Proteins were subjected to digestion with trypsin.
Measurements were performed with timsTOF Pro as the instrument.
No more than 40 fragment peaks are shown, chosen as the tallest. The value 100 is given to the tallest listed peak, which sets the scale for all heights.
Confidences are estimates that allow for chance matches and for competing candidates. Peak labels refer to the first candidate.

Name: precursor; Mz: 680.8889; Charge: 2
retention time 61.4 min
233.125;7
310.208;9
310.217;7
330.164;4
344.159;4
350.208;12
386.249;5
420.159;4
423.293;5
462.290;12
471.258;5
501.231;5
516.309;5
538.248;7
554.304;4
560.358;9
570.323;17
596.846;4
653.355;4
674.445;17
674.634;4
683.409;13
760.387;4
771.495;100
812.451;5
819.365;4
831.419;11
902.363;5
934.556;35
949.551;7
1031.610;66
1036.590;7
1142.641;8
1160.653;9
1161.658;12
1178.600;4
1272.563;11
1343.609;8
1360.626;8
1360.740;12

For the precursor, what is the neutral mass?
Mass (neutral) 1359.763 Da, computed as (m/z − 1.00728) × 2.

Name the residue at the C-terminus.
The residue is lysine (K).

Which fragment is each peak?
462.29,y4
674.45,y6 +LV
771.50,y7 +P
386.25,y7^2
934.56,y8 +Y
1031.61,y9 +P
516.31,y9^2
1160.65,y10 +E
330.16,b3 +TVE
1142.64,y10-H2O
423.29,PLVI internal
471.26,PYPL internal
570.32,PYPLV internal
683.41,PYPLVI internal
1161.66,y10+i

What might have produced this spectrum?
TVEPYPLVITTK - firm